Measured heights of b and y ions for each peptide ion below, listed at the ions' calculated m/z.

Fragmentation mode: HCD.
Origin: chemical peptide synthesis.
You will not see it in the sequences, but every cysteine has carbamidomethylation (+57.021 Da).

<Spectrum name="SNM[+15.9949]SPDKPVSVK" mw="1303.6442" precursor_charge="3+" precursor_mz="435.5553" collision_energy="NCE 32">
<mz_array>147.1128 202.0822 246.1812 265.1708 329.2183 333.2133 349.1176 386.7318 432.2816 435.2582 436.1497 478.7742 529.3344 552.2919 609.3134 657.4294 772.4564 869.5091 956.5411</mz_array>
<intensity_array>609 320 150 410 80 400 120 40 210 689 10 420 999 270 150 270 170 340 100</intensity_array>
<annotation>"y1" "b2" "y2" "y5²⁺" "y6²⁺" "y3" "b3" "y7²⁺" "y4" "y8²⁺" "b4" "y9²⁺" "y5" "y10²⁺" "y11²⁺" "y6" "y7" "y8" "y9"</annotation>
</Spectrum>

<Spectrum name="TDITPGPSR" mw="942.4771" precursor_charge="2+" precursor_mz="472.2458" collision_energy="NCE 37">
<mz_array>175.1190 217.0819 257.1426 330.1660 359.2037 416.2252 431.2137 513.2780 614.3256 727.4097 842.4366</mz_array>
<intensity_array>100 300 140 110 50 130 40 999 240 140 30</intensity_array>
<annotation>"y1" "b2" "y5²⁺" "b3" "y3" "y4" "b4" "y5" "y6" "y7" "y8"</annotation>
</Spectrum>

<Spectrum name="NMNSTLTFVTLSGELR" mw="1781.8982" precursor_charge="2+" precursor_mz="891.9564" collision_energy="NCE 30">
<mz_array>175.1190 246.0907 288.2030 360.1336 447.1656 474.2671 548.2133 561.2991 661.2974 674.3832 762.3451 775.4308 874.4993 1021.5677 1122.6154 1235.6995 1336.7471 1423.7792 1537.8220</mz_array>
<intensity_array>110 509 160 170 120 140 30 320 30 200 20 639 689 639 999 410 220 200 170</intensity_array>
<annotation>"y1" "b2" "y2" "b3" "b4" "y4" "b5" "y5" "b6" "y6" "b7" "y7" "y8" "y9" "y10" "y11" "y12" "y13" "y14"</annotation>
</Spectrum>

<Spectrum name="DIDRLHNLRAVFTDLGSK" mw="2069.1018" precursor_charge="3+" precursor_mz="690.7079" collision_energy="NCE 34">
<mz_array>147.1128 229.1183 234.1448 291.1663 375.6983 404.2504 432.7198 489.2618 500.2463 519.2773 547.3036 567.3123 602.8309 613.3304 620.3250 652.3651 660.8671 725.8993 729.3966 750.3893 767.3934 776.4232 785.9387 833.9366 866.4618 890.4786 918.9894 937.4989 962.5054</mz_array>
<intensity_array>310 100 250 220 20 410 50 20 30 20 10 70 20 30 20 140 10 40 20 30 50 110 30 999 20 60 160 20 70</intensity_array>
<annotation>"y1" "b2" "y2" "y3" "b6²⁺" "y4" "b7²⁺" "b8²⁺" "b4" "y5" "y10²⁺" "b9²⁺" "b10²⁺" "b5" "y6" "b11²⁺" "y12²⁺" "b12²⁺" "y13²⁺" "b6" "y7" "b13²⁺" "y14²⁺" "b14²⁺" "y8" "b15²⁺" "b16²⁺" "y9" "b17²⁺"</annotation>
</Spectrum>

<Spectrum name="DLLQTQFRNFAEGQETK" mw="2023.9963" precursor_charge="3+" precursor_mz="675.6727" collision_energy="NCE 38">
<mz_array>147.1128 229.1183 248.1605 342.2024 377.2031 505.2617 512.2407 562.2831 590.2913 663.8255 691.3257 727.8548 762.3629 778.3786 824.9075 842.4079 898.9500 909.4312 1023.4742 1116.5796 1179.5753 1326.6437 1454.7023 1555.7500</mz_array>
<intensity_array>380 999 739 120 150 30 10 340 50 110 180 60 160 320 80 160 100 40 60 30 190 50 20 40</intensity_array>
<annotation>"y1" "b2" "y2" "b3" "y3" "y4" "y9²⁺" "y5" "y10²⁺" "y11²⁺" "y6" "y12²⁺" "y7" "y13²⁺" "b14²⁺" "y14²⁺" "y15²⁺" "y8" "y9" "b9" "y10" "y11" "y12" "y13"</annotation>
</Spectrum>

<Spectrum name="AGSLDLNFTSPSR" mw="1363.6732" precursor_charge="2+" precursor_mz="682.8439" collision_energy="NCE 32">
<mz_array>129.0659 175.1190 216.0979 262.1510 329.1819 359.2037 444.2089 446.2358 547.2834 557.2930 671.3359 694.3519 808.3948 818.4043 921.4789 1036.5059 1149.5898 1236.6219</mz_array>
<intensity_array>50 70 300 20 40 350 180 410 629 40 20 639 999 30 559 809 80 30</intensity_array>
<annotation>"b2" "y1" "b3" "y2" "b4" "y3" "b5" "y4" "y5" "b6" "b7" "y6" "y7" "b8" "y8" "y9" "y10" "y11"</annotation>
</Spectrum>

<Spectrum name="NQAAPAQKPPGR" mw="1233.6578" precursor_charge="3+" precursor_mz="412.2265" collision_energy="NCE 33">
<mz_array>175.1190 213.6266 243.1088 277.6741 314.1459 329.1932 341.7034 377.2219 385.1830 425.7483 426.2459 461.2669 496.7854 554.3409 682.3995 753.4366 850.4894</mz_array>
<intensity_array>30 90 100 20 40 130 30 90 10 559 999 180 60 160 80 90 60</intensity_array>
<annotation>"y1" "y4²⁺" "b2" "y5²⁺" "b3" "y3" "y6²⁺" "y7²⁺" "b4" "y8²⁺" "y4" "y9²⁺" "y10²⁺" "y5" "y6" "y7" "y8"</annotation>
</Spectrum>